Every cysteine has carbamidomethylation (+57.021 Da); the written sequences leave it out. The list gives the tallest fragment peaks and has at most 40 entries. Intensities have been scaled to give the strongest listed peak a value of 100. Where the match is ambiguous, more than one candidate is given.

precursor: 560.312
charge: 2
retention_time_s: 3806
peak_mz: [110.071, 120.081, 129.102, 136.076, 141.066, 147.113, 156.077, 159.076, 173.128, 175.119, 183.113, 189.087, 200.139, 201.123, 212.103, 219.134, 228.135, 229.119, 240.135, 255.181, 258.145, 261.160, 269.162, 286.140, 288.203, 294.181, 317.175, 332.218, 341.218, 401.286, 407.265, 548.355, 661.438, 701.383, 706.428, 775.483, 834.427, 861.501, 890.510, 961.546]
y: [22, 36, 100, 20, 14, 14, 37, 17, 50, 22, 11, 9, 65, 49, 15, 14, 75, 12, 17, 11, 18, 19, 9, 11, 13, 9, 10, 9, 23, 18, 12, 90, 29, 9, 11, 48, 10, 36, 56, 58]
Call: GTADNIFILR - 0.99
Modifications: none; Molecular formula: C50H82N14O15; Calculated monoisotopic mass: 1118.6084 Da; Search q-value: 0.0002; Residues whose order the peaks leave open: G1-T2
Identified fragments: 175.119 (y1+); 288.203 (y2+); 401.286 (y3+); 548.355 (y4+); 661.438 (y5+); 775.483 (y6+); 890.510 (y7+); 961.546 (y8+); 159.076 (b2+); 141.066 (b2-H2O+); 212.103 (b3-H2O+); 120.081 (F immonium)

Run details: Digestion of the proteins employed trypsin. Analysis was carried out on Orbitrap Exploris 480.